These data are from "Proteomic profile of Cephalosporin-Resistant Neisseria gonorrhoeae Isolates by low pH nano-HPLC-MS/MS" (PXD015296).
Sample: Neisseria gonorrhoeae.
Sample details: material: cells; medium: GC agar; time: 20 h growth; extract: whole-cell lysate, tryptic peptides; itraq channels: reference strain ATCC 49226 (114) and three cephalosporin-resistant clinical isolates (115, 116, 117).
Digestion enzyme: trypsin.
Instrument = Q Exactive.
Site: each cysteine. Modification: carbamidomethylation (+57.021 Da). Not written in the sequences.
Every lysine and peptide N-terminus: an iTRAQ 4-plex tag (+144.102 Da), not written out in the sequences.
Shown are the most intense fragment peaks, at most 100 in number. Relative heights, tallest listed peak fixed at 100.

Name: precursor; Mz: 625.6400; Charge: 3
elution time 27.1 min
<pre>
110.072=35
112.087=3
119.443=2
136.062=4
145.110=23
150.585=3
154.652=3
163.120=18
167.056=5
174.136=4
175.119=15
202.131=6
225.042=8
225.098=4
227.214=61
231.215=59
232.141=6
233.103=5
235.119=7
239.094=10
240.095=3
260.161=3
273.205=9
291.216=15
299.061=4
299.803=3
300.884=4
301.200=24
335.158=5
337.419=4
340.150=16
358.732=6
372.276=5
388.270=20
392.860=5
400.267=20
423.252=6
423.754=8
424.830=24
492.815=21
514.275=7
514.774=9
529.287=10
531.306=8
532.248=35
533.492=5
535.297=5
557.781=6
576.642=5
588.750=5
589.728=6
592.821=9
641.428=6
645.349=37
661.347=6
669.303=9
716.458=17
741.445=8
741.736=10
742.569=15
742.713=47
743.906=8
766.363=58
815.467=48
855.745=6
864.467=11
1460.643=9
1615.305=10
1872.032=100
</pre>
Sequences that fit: {"GVVM(ox)NPVDHPHGGGEGR": "70%", "GVVMNPVDH(ox)PHGGGEGR": "20%", "GVVMNP(ox)VDHPHGGGEGR": "5%"}
Too few site-determining ions to place the modification firmly.
Protein: Large ribosomal subunit protein uL2 (rplB, Q5F5T0); Position in protein: 222-238; Protein's organism: Neisseria gonorrhoeae
Assigned peaks, taking the likeliest candidate:
175.119 → y1
232.141 → y2
532.248 → y6
669.303 → y7
335.158 → y7²⁺
766.363 → y8
202.131 → b1
301.200 → b2
400.267 → b3
661.347 → b5
174.136 → a1
273.205 → a2
372.276 → a3
110.072 → imm(H)
112.087 → imm(R-NH3)
145.110 → cleaved tag